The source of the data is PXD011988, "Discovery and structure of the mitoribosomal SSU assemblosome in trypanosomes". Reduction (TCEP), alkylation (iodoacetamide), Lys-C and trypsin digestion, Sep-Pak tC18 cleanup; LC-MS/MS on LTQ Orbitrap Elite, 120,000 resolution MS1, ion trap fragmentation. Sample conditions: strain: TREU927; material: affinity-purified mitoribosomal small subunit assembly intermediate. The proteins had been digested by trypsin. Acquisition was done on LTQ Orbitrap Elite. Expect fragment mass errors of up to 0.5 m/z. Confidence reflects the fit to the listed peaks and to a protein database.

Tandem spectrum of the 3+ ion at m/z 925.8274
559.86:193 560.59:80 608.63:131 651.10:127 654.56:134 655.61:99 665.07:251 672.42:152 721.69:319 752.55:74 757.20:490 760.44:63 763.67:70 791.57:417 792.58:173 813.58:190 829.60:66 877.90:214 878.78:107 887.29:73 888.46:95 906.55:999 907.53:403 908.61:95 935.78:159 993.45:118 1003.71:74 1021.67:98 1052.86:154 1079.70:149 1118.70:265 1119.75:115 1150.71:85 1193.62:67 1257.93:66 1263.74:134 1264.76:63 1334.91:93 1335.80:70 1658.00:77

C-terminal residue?
Lysine [K].

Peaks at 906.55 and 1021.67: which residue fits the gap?
The match is aspartate (D): gap 115.12, residue mass 115.03.

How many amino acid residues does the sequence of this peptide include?
Peptide length = 25 residues.

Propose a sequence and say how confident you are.
RLSALLHPDDPILALEDPHPALEDK
ID confidence: secure

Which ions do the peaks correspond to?
906.55	y_8
757.20	b_14^2+
791.57	b_7
907.53	y_8 isotope
721.69	b_13^2+
1118.70	b_10
665.07	b_12^2+
559.86	b_10^2+
813.58	b_15^2+
792.58	b_7 isotope
935.78	b_17^2+
1052.86	b_19^2+ or y_19-H2O^2+
672.42	y_6
1263.74	y_11
654.56	b_6
608.63	b_11^2+
993.45	y_18^2+
1119.75	b_10 isotope
1021.67	y_9
888.46	y_8-H2O or b_8
1150.71	y_10
1658.00	y_15
1003.71	b_9
887.29	y_16^2+
763.67	a_7
1193.62	b_22^2+
1257.93	b_23^2+
829.60	y_15^2+
1264.76	y_11 isotope